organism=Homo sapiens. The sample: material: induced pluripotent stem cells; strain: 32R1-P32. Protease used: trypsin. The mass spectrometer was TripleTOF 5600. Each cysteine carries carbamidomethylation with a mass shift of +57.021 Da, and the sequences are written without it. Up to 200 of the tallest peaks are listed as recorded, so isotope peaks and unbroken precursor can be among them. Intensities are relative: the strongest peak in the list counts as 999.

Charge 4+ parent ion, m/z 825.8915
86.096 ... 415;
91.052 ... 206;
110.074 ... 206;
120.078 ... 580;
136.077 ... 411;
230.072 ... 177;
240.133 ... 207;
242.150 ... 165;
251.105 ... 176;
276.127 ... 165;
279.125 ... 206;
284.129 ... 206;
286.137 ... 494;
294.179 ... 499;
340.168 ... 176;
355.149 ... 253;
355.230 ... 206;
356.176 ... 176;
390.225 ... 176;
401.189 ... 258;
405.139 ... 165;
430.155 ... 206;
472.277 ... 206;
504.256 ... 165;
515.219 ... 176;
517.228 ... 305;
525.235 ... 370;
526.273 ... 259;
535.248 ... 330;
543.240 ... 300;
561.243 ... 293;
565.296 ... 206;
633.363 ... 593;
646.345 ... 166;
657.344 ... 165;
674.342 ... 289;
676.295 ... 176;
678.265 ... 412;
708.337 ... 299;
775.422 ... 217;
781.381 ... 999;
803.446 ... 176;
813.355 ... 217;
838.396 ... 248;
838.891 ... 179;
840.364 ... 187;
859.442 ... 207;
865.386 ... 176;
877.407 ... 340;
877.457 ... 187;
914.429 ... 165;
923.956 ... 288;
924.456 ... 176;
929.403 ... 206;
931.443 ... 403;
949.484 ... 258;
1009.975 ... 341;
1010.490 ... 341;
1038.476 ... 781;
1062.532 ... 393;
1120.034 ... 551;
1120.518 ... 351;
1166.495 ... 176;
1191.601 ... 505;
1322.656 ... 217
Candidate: SSTGDIIQFIYGGDGLDPAAMEGKDEPLEFK (0.90)
PTMs: none
Formula: C146H222N34O51S
Intensity explained: 43%
Protein match: DNA-directed RNA polymerase III subunit RPC1 (POLR3A, O14802)
Residues: 892-922
Organism: Homo sapiens
Observed mass: 3299.537 Da
Order taken from the database: S1-I6, Q8-I10, G13-D14, G15-D17, P18-A20, E22-E26, P27-E29, F30-K31
Matched peaks: 86.096: immonium L/I | 136.077: immonium Y | 242.150: internal IQ | 294.179: y2 | 430.155: b5-H2O | 543.240: b6-H2O | 561.243: b6 | 633.363: y5 | 646.345: a7 | 674.342: b7 | 781.381: y14++ | 923.956: y17++ | 924.456: y17++ isotope | 931.443: b9-H2O | 1009.975: y19++ | 1038.476: y20++ | 1062.532: b10 | 1120.034: y21++ | 1191.601: y10 | 1322.656: y11